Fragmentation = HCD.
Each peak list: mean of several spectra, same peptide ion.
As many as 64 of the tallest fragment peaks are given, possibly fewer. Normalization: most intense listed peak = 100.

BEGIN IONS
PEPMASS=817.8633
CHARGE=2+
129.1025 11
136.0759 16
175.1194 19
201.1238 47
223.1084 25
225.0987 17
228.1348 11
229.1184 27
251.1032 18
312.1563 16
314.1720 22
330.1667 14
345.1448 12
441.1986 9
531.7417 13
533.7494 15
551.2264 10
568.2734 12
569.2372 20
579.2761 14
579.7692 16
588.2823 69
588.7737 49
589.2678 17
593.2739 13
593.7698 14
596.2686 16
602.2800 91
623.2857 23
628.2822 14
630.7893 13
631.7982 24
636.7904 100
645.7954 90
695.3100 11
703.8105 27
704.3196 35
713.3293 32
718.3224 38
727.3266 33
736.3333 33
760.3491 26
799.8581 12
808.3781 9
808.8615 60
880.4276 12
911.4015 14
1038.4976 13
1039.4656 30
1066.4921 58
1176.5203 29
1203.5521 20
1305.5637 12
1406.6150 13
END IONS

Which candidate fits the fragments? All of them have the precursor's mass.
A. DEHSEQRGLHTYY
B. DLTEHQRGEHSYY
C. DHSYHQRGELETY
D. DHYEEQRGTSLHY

The answer is DLTEHQRGEHSYY, option B.

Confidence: firm
Peak annotations: imm(Y) at 136.0759, a2 at 201.1238, int(SY-CO) at 223.1084, int(HS) at 225.0987, b2 at 229.1184, int(SY) at 251.1032, b3-H2O at 312.1563, b3 at 330.1667, y2 at 345.1448, b4-H2O at 441.1986, b9^2+ at 533.7494, y4-H2O at 551.2264, a5 at 568.2734, y4 at 569.2372, b10-H2O^2+ at 593.2739, b10-NH3^2+ at 593.7698, b5 at 596.2686, b10^2+ at 602.2800, b11-H2O^2+ at 636.7904, b11^2+ at 645.7954, y11^2+ at 703.8105, y11^2+ 13C at 704.3196, b12-H2O^2+ at 718.3224, b12^2+ at 727.3266, y12^2+ at 760.3491, precursor-H2O^2+ at 808.8615, b7 at 880.4276, y7 at 911.4015, a9 at 1038.4976, y8 at 1039.4656, b9 at 1066.4921, y9 at 1176.5203, b10 at 1203.5521, y10 at 1305.5637, y11 at 1406.6150